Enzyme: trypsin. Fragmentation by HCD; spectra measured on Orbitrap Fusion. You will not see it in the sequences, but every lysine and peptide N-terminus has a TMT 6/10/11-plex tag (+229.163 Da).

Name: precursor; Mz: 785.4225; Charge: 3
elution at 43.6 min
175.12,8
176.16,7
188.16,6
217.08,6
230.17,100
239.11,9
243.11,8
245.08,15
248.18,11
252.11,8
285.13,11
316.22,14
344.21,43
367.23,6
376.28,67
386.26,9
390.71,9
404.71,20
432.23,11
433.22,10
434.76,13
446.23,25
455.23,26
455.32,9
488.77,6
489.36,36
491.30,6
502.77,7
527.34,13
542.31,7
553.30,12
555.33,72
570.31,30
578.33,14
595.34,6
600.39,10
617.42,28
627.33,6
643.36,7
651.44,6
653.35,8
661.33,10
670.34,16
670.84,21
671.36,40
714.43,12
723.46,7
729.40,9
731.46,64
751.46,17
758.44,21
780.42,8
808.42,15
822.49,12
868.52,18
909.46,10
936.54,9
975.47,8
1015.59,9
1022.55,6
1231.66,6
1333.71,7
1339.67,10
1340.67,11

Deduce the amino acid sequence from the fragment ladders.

The precursor has m/z 785.4225 and charge 3+, which gives a neutral mass of 2353.246 Da.

y series, reading in from the C-terminus, initial value water plus a proton (19.018):
y1 376.28: +357.26 = K(+229.16)
y2 489.36: +113.08 = L/I
y3 617.42: +128.06 = Q
y4 731.46: +114.04 = N
y5 868.52: +137.06 = H
y6 1015.59: +147.07 = F
y8 1231.66: +216.07 = a mass that would fit D + T, or E + S
Delta mass, final y ion to intact peptide (MH+): 1122.59 = an unassigned stretch

b series, read from the N-terminus, beginning at a proton (1.007):
b1 344.21: +343.20 = N with the terminal +229.16
b3 570.31: +226.10 = a mass that would fit E + P
b4 671.36: +101.05 = T
b5 808.42: +137.06 = H
b6 909.46: +101.04 = T
b7 1022.55: +113.09 = L/I
b ion 1339.67: +317.12 = a mass that would fit M + W

Between the cleavages of b 1022.55 and y 1231.66, by the precursor mass: 101.05 = T

Putting the steps together: N<226.10>THTLT<216.07>FHNQLK. This is not a full sequence. L is written for L/I.

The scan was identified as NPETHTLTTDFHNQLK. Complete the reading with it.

226.10: PE, 226.095 by calculation
216.07: TD, 216.075 by calculation
Whole peptide: calculated 2353.243 Da, measured 2353.246.

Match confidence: 99%
Assigned peaks:
y1+: 376.28
y2+: 489.36
y3+: 617.42
y4+: 731.46
y5+: 868.52
y5++: 434.76
y6+: 1015.59
y8+: 1231.66
b1+: 344.21
b3+: 570.31
b4+: 671.36
b5+: 808.42
b5++: 404.71
b6+: 909.46
b6++: 455.23
b7+: 1022.55
b10+: 1339.67
b10++: 670.34
y3-NH3+: 600.39
y4-NH3+: 714.43
b4-H2O+: 653.35
b6-H2O++: 446.23
b7-H2O++: 502.77
b8-H2O++: 553.30
b10-H2O++: 661.33
a1+: 316.22
a3+: 542.31
a4+: 643.36
a5+: 780.42
int TD: 217.08
int TH: 239.11
int NQ: 243.11
int HN: 252.11
int FH: 285.13
cleaved tag: 230.17
b10++ isotope: 670.84
b10+ isotope: 1340.67